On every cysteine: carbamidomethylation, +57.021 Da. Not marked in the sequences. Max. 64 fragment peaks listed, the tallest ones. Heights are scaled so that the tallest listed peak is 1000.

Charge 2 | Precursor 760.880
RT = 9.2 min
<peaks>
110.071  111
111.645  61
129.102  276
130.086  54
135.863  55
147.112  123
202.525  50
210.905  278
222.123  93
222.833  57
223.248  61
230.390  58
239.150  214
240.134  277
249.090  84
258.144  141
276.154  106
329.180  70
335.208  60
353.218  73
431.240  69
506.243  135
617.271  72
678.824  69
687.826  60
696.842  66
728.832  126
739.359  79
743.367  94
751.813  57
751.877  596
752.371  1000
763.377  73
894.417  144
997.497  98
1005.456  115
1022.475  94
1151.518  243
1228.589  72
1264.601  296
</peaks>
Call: QKIEQMKETEEK (90%)
PTMs: none
Explained intensity: 72%
Cleavages seen: 8 of 11
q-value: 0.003
Protein match: Myosin heavy chain, striated muscle-like isoform X1 (LOC116299520, A0A6P8IE54)
Identified fragments:
- y1-18, 129.10
- y1-17, 130.09
- y1, 147.11
- b2-18, 239.15
- b2-17, 240.13
- y2-18, 258.14
- y2, 276.15
- b3-17, 353.22
- y4, 506.24
- y5-18, 617.27
- b11-18^2, 678.82
- b11^2, 687.83
- precursor-18^2, 751.88
- precursor-17^2, 752.37
- y6, 763.38
- y7, 894.42
- y8-17, 1005.46
- y8, 1022.48
- y9, 1151.52
- b10-17, 1228.59
- y10, 1264.60

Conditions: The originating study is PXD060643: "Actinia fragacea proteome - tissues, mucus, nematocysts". The biological material was derived from Actinia fragacea. Proteins were digested with trypsin. The experiment used Q Exactive HF as its mass spectrometer.